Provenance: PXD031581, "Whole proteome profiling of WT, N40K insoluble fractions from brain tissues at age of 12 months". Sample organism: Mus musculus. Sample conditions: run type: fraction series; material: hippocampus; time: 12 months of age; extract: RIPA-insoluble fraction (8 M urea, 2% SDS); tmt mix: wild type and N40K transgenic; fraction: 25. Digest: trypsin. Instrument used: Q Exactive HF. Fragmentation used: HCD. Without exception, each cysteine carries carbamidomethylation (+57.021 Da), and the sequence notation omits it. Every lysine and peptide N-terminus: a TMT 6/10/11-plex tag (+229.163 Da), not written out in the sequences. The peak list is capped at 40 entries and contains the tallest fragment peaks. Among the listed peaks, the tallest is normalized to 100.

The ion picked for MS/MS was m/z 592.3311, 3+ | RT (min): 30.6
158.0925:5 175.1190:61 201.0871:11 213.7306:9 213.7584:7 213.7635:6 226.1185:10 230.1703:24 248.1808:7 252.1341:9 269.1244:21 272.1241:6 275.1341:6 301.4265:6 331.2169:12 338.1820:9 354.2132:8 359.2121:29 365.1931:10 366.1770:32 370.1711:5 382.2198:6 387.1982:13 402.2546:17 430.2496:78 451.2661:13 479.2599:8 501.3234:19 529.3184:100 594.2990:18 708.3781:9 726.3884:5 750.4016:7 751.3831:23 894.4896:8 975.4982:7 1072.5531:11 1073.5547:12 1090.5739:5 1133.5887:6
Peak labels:
175.1190 y1+
387.1982 y3+
359.2121 b1+
430.2496 b2+
529.3184 b3+
894.4896 b7+
158.0925 y1-NH3+
370.1711 y3-NH3+
750.4016 y6-H2O+
751.3831 y6-NH3+
331.2169 a1+
402.2546 a2+
501.3234 a3+
226.1185 PQ internal
252.1341 PPG internal
269.1244 PGN internal
366.1770 PPGN internal
382.2198 PQR internal
479.2599 PPGNI internal
594.2990 PQRPD internal
230.1703 whole tag
Candidates, best first: {"EAVPPGNIPQRPDR": 0.90}
Calculated mass: 1773.9689 Da | Precursor mass error: +1.5 ppm | Source protein: Leucine-rich repeat-containing protein 7 (Lrrc7, Q80TE7) | Protein positions: 744-757 | Organism: Mus musculus | Measured neutral mass: 1773.971 Da